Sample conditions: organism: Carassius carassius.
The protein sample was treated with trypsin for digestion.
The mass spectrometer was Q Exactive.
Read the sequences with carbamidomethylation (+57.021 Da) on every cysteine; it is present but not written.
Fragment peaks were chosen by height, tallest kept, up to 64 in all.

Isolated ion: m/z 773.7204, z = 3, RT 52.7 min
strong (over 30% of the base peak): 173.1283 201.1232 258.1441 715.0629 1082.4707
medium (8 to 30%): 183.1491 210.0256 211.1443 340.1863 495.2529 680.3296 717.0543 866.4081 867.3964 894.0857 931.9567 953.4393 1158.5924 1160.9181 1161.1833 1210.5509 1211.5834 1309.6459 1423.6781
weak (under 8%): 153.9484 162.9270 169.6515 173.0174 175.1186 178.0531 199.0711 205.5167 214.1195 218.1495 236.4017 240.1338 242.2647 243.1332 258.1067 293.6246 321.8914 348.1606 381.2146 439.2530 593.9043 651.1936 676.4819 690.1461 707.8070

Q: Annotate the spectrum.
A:
| m/z | ion |
|---|---|
| 173.13 | a2 |
| 183.15 | PL-CO internal |
| 201.12 | b2 |
| 211.14 | PL internal |
| 214.12 | VN internal |
| 218.15 | y2 |
| 240.13 | b3-H2O |
| 243.13 | LE internal |
| 258.11 | GAE internal |
| 258.14 | b3 |
| 340.19 | EPL internal |
| 381.21 | y3 |
| 439.25 | PLEV internal |
| 495.25 | y5 |
| 680.33 | y7 |
| 866.41 | y9 |
| 953.44 | y10 |
| 1082.47 | y11 |
| 1210.55 | y12 |
| 1309.65 | y13 |
| 1423.68 | y14 |

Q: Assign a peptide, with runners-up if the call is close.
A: SLGAEPLEVNVKESGEGQGGYAK
Confidence: very strong, 99%

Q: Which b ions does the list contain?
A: b2 and b3.

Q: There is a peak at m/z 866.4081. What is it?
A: m/z 866.4081: y9, the last 9 residues (GEGQGGYAK), charge 1+.